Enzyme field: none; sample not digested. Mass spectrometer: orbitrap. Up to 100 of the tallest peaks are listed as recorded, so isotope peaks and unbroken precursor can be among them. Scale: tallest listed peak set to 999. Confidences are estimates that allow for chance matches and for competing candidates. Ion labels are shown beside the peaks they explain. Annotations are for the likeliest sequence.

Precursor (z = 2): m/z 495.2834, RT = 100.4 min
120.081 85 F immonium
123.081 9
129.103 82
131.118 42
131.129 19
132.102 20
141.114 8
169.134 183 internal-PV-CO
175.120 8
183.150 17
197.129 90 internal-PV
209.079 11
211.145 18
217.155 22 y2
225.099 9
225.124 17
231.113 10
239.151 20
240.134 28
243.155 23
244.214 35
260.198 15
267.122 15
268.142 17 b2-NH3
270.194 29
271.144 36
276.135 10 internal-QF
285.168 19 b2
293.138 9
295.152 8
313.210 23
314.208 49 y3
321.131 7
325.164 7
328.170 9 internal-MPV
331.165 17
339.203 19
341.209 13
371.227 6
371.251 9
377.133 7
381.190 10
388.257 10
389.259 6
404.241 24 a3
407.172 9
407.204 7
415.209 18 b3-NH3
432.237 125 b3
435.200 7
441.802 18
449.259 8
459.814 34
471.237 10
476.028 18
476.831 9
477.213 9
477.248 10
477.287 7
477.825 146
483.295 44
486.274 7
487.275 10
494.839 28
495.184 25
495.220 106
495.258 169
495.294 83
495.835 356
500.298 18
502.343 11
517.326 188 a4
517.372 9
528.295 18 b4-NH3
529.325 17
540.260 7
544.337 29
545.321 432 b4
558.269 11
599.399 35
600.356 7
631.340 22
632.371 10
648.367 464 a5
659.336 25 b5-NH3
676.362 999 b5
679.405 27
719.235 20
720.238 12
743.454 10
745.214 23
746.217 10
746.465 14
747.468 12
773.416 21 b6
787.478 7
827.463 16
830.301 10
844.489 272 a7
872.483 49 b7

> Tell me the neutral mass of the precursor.
The neutral mass is 988.552 Da, from (m/z − 1.00728) × 2.

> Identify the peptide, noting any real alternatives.
* RQFIMPVV: 0.99